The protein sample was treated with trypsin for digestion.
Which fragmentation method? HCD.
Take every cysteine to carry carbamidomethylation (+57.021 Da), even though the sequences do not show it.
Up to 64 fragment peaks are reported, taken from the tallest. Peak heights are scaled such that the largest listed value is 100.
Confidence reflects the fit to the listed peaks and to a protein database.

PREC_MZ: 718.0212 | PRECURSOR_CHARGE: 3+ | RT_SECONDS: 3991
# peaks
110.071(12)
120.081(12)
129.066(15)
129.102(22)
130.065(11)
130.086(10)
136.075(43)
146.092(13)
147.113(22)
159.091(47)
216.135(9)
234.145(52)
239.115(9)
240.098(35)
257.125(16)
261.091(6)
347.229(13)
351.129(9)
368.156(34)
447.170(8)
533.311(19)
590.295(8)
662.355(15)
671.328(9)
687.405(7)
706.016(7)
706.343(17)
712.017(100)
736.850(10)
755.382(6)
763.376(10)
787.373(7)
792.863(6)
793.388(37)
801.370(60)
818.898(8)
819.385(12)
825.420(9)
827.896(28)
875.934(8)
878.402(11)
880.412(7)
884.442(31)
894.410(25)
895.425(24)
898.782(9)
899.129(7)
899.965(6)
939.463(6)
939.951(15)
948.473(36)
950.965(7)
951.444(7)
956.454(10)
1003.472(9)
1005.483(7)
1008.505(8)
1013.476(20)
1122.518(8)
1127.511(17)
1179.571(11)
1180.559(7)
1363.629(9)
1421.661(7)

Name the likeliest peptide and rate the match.
1. QQQIERELNGYMEWISK | almost certain

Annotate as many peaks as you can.
y1-H2O	129.102
y1-NH3	130.086
Y immonium	136.075
y1	147.113
W immonium	159.091
y2-H2O	216.135
y2	234.145
b2-H2O	239.115
b2-NH3	240.098
b2	257.125
int ME	261.091
y3	347.229
b3-NH3	368.156
int MEW	447.170
y4	533.311
b10-NH3 2+	590.295
y5	662.355
b11-H2O 2+	671.328
prec-H2O 3+	712.017
b12-H2O 2+	736.850
y12 2+	763.376
y6	793.388
b13-H2O 2+	801.370
y13-H2O 2+	818.898
y13-NH3 2+	819.385
y13 2+	827.896
y14-NH3 2+	875.934
y14 2+	884.442
b14-H2O 2+	894.410
b7-NH3	895.425
y15-H2O 2+	939.463
y15-NH3 2+	939.951
y15 2+	948.473
b15-H2O 2+	950.965
b15-NH3 2+	951.444
y7	956.454
b16 2+	1003.472
b8-NH3	1008.505
y8	1013.476
y9	1127.511
b10-NH3	1179.571

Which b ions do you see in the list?
b2 and b16.

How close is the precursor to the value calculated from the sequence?
That is an error of -0.1 ppm, since the calculated m/z is 718.0212.